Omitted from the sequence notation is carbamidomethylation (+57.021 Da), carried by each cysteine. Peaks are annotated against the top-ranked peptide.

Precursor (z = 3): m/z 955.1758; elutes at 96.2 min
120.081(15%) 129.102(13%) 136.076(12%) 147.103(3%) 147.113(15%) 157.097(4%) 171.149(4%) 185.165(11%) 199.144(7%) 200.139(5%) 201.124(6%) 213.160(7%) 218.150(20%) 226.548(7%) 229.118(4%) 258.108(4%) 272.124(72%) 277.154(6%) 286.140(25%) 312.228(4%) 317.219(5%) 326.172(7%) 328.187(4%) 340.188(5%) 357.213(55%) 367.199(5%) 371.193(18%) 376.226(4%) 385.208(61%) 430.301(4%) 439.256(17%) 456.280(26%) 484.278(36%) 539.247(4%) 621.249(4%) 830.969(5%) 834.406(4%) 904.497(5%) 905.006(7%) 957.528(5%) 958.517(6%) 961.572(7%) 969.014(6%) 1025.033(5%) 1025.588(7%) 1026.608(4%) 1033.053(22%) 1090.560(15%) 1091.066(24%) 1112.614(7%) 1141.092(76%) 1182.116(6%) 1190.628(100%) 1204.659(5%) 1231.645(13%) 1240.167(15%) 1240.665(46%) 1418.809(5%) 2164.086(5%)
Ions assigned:
y21^2	1190.628
y20^2	1141.092
b3	272.124
b4	385.208
a4	357.213
b5	484.278
a5	456.280
internal GDL	286.140
y19^2 iso1	1091.066
y18^2	1033.053
y2	218.150
immonium F	120.081
y1	147.113
y22^2	1240.167
y19^2	1090.560
y22-17^2	1231.645
a2	129.102
internal LV-28	185.165
internal LV	213.160
y16^2 iso1	905.006
y9	961.572
internal VV	199.144
y2-17	201.124
y21-17^2	1182.116
y17^2	969.014
y3	317.219
y16^2	904.497
y13	1418.809
y15^2	830.969
b4-18	367.199
y2-18	200.139
y4	430.301
b2	157.097
internal DLV	328.187
internal VV-28	171.149
internal QE	258.108
internal DL	229.118
internal LVV	312.228
ID: VGDLVVTDQEFIEATREPSVTFLVAK
Assignment confidence: 0.99
Close rivals: none found
Modifications: none | Chemical formula: C129H207N31O42 | Calculated monoisotopic mass: 2862.5015 Da | Mass error: +1.4 ppm | Bonds covered: 16 of 25 | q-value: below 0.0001 | Protein's organism: Solanum lycopersicum | Neutral mass: 2862.506 Da | Order not fixed by the main ion series: V1-G2, I12-E13, A14-E17, P18-F22

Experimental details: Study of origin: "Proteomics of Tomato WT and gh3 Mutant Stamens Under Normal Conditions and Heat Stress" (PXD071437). Derived from Solanum lycopersicum. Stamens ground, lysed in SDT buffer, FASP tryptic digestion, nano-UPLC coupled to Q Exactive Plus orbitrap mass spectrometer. The sample: strain: Micro-Tom; material: stamens from 10 mm floral buds. Proteins were proteolysed with trypsin.